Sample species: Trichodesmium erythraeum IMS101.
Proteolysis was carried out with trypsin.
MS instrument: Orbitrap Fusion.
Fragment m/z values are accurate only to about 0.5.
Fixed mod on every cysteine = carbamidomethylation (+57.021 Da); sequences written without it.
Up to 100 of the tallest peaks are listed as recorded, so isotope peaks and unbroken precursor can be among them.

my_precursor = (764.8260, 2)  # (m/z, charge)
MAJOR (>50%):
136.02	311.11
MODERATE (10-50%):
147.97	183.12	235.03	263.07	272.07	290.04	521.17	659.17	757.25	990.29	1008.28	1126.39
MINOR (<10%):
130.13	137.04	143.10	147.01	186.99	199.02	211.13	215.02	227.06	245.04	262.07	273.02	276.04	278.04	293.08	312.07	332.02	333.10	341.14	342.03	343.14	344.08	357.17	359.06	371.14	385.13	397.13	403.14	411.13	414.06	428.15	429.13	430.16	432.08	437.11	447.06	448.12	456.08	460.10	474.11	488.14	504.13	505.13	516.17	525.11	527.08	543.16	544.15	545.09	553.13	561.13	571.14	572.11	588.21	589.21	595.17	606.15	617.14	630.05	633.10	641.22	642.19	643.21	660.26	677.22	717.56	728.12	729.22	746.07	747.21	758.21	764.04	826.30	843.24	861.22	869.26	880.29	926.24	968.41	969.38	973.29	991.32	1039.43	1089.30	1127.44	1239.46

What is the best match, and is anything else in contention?
DFGQGTASDEPIYE (99%)

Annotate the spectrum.
136.02 -> imm(Y), 311.11 -> y2, 235.03 -> a2, 521.17 -> y4, 147.97 -> y1, 990.29 -> b10-H2O, 659.17 -> b7-H2O, 263.07 -> b2, 1008.28 -> b10, 606.15 -> b6, 430.16 -> b4-H2O, 677.22 -> b7, 588.21 -> b6-H2O, 245.04 -> b2-H2O, 505.13 -> b5, 448.12 -> b4, 488.14 -> b5-NH3, 293.08 -> y2-H2O, 861.22 -> b9-H2O

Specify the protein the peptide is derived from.
Uncharacterized protein (Tery_2900, Q110K6), residues 179 to 192.